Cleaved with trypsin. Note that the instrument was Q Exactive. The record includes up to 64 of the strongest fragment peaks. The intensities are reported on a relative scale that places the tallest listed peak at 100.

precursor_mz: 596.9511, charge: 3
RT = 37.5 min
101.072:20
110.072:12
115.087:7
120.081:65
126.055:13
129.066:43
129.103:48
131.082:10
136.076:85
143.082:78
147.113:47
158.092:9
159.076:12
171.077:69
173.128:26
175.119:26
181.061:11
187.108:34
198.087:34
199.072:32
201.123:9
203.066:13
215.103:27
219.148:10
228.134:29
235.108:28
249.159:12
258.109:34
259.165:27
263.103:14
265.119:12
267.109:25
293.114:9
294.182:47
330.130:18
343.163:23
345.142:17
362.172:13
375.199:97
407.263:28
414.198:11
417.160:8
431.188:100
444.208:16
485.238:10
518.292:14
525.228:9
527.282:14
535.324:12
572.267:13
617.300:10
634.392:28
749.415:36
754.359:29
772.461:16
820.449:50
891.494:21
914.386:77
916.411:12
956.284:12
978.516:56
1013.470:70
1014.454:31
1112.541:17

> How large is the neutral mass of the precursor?
Computed: 1787.831 Da. Method: (m/z − 1.00728) × 3.

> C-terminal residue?
R, arginine.

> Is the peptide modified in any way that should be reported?
Yes, the following: carbamidomethylation on C9.

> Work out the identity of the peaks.
101.07: imm(Q); 110.07: imm(H); 120.08: imm(F); 158.09: y1-17; 173.13: a2; 175.12: y1; 201.12: b2; 617.30: y5; 754.36: y6; 914.39: y7

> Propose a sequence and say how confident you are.
ISDVDFVVC[Carbamidomethyl]HQANER - 0.98
Probable co-eluting peptide: NTSAADVQIFK (2+), giving 147.11: y1; 294.18: y2; 407.26: y3; 535.32: y4; 634.39: y5; 749.42: y6; 891.49: y8